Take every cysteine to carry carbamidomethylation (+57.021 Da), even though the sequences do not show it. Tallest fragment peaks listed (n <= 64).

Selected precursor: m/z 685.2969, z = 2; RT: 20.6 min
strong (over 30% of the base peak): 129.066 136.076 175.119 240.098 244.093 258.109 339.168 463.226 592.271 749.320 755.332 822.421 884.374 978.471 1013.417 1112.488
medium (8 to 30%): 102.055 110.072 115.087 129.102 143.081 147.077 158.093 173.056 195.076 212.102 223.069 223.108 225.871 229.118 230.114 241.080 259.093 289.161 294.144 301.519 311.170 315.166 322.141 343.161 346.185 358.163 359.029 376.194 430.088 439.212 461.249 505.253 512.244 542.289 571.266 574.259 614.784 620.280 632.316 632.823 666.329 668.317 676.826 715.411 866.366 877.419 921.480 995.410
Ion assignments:
ion	m/z
a1	102.055
Imm-Y	136.076
y1-NH3	158.093
y1	175.119
internal VE	229.118
a2	230.114
b2-H2O	240.098
b2-NH3	241.080
b2	258.109
internal EE	259.093
y3	289.161
b3-H2O	339.168
internal VEE	358.163
y4	376.194
y5	463.226
y6-H2O	574.259
y6	592.271
y7	755.332
y8-H2O	866.366
y8	884.374
y9-H2O	995.410
y9	1013.417
y10	1112.488
Matches:
1. EQVEEYESSGGR	99%
Elemental formula: C55H84N16O25
Bond coverage: 9 of 11
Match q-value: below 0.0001
From protein: Nitroreductase family deazaflavin-dependent oxidoreductase (OGH68_34505, A0ABY6IGD9)
Precursor neutral mass: 1368.579 Da

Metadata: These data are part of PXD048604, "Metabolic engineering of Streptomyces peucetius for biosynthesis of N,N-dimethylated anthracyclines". Sample origin: Streptomyces peucetius subsp. caesius. The industrial Streptomyces peucetius strain G001 was engineered with aclarubicin and rhodomycin pathway genes and a dnrS deletion to produce N,N-dimethylated anthracyclines. Label-free quantitative proteomics of the engineered strain MAG304, grown in E1 medium and harvested after 2, 3 or 4 days, was used to check whether the P450 DoxA is abundant enough. Enzymatic digestion was performed using trypsin. MS instrument: Q Exactive HF | fragmentation: HCD.